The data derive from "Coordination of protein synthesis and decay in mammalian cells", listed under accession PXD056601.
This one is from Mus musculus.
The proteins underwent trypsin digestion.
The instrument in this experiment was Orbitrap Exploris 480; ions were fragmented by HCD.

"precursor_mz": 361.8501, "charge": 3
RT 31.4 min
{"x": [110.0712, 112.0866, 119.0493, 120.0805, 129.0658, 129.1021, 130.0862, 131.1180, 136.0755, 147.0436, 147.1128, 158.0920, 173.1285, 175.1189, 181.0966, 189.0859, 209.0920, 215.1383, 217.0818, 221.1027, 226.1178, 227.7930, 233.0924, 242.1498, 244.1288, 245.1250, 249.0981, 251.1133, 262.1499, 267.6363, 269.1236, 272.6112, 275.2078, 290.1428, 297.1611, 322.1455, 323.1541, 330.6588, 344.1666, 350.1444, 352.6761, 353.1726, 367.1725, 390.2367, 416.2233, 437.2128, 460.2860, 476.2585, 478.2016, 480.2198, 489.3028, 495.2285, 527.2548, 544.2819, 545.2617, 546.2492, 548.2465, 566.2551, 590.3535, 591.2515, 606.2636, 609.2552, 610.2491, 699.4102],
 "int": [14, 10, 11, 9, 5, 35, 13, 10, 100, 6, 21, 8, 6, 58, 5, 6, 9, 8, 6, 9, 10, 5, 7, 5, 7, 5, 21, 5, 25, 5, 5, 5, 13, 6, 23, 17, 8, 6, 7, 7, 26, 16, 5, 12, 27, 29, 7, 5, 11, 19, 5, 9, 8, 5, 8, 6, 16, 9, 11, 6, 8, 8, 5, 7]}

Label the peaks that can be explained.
[(129.1021, "y1-H2O+"), (130.0862, "y1-NH3+"), (136.0755, "imm Y"), (147.1128, "y1+"), (275.2078, "y2+"), (390.2367, "y3+"), (489.3028, "y4+"), (590.3535, "y5+")]

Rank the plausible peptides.
1) YNSETVDKK (0.99)

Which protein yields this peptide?
Nardilysin (Nrdc, Q8BHG1), residues 997 to 1005.

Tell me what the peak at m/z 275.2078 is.
m/z 275.2078 is due to y2+, that is, the last 2 residues (KK), charge 1+.

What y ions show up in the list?
y1, y2, y3, y4 and y5.

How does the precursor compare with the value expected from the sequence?
That is an error of +3.7 ppm, since the calculated m/z is 361.8487.